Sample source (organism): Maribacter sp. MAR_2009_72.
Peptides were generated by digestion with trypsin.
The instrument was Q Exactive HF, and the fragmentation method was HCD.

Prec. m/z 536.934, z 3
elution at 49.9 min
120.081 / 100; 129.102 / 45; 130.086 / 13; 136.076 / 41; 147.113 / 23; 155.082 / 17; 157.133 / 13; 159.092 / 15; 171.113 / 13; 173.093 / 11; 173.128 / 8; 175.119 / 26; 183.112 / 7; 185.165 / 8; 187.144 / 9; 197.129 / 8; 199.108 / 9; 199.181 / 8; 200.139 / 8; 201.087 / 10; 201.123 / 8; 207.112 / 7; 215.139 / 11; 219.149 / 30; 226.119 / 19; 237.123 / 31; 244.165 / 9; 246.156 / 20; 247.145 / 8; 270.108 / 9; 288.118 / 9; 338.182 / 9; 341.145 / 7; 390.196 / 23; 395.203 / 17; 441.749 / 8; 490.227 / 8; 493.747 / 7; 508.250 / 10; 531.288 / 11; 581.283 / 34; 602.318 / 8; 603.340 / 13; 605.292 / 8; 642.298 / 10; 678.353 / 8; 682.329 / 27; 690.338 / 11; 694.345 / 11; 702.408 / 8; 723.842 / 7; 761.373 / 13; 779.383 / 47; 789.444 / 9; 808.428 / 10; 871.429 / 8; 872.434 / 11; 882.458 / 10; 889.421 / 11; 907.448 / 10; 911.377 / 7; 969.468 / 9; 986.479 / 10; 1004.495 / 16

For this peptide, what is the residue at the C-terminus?
Residue: arginine (R).

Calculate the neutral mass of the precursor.
A neutral mass of 1607.780 Da follows from (m/z − 1.00728) × 3.

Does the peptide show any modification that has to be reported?
No.

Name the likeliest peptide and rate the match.
FVGETAPGAPTWGYR
Match probability: 0.99

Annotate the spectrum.
175.119 is y1; 338.182 is y2; 395.203 is y3; 581.283 is y4; 682.329 is y5; 779.383 is y6; 390.196 is y6++; 907.448 is y8; 1004.495 is y9; 247.145 is b2; 605.292 is b6; 761.373 is y6-H2O; 986.479 is y9-H2O; 493.747 is y9-H2O++; 219.149 is a2; 155.082 is int. PG; 171.113 is int. PT-CO; 173.093 is int. TA; 199.108 is int. PT; 226.119 is int. APG; 270.108 is int. GET-H2O; 288.118 is int. GET; 120.081 is immonium F; 136.076 is immonium Y; 159.092 is immonium W